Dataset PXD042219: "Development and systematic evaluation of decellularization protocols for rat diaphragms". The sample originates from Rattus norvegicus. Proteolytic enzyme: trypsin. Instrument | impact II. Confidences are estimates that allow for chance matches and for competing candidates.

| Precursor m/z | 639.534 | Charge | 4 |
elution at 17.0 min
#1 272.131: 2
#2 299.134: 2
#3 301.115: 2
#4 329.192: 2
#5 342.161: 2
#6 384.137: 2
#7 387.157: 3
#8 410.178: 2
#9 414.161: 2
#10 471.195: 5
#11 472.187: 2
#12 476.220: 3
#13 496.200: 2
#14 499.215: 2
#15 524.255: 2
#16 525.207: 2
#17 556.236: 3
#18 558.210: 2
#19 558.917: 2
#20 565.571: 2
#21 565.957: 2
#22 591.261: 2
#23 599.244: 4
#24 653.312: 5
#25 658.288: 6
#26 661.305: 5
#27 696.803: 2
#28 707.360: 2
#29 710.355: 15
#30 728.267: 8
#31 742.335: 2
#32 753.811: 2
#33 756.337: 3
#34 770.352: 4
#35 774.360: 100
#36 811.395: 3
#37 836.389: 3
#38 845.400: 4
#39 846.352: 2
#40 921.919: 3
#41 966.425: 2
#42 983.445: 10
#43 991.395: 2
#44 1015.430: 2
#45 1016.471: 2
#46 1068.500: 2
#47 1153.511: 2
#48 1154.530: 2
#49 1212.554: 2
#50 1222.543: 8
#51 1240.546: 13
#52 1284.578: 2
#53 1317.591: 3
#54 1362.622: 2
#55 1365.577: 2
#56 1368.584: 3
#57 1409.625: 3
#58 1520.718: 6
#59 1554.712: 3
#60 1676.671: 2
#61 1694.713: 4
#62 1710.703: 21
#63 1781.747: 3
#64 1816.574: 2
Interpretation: GDTGPAGP[+15.9949]KGEP[+15.9949]GSP[+15.9949]GENGAP[+15.9949]GQM[+15.9949]GPR [0.35]
Precursor neutral mass: 2554.107 Da
Identified fragments:
m/z 774.360: y7
m/z 1710.703: b19
m/z 710.355: y7-64
m/z 1240.546: b14
m/z 983.445: b11
m/z 1222.543: b14-18
m/z 658.288: y13^2
m/z 661.305: y6
m/z 845.400: y8
m/z 476.220: y4
m/z 836.389: b10-18
m/z 1781.747: b20
m/z 556.236: b7
m/z 329.192: y3
m/z 742.335: y23^3
m/z 1153.511: b13
m/z 1212.554: a14
m/z 966.425: b11-17
m/z 414.161: internal-P[+15.9949]GEN
m/z 696.803: b16-18^2
m/z 1016.471: y10
m/z 301.115: internal-GEN
m/z 499.215: b6
m/z 299.134: internal-P[+15.9949]GQ